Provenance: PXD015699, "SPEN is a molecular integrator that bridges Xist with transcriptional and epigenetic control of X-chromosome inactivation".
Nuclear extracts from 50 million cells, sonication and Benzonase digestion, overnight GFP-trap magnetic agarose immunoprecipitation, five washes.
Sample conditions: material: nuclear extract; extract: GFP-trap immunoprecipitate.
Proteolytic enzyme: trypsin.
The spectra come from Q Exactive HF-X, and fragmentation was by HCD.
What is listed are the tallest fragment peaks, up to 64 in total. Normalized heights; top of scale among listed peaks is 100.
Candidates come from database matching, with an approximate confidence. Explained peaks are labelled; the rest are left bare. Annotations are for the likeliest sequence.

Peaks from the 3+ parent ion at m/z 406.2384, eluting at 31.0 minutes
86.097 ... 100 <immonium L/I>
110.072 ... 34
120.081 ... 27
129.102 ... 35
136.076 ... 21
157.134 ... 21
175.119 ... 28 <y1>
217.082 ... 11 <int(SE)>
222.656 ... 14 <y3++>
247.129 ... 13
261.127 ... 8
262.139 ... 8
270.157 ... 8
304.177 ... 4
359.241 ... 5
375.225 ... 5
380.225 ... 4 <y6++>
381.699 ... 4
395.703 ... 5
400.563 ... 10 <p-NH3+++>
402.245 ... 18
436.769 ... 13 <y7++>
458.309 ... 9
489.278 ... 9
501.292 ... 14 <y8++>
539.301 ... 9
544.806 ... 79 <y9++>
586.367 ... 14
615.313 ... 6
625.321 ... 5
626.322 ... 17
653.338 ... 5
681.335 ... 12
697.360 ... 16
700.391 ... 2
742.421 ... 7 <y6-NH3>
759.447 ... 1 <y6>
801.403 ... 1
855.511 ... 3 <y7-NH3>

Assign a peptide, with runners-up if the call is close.
* KSELSLDRLR | 99%

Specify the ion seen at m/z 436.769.
For m/z 436.769, the assignment is y7++: the last 7 residues (LSLDRLR), charge 2+.

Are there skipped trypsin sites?
The peptide has 2, after K1 and R8.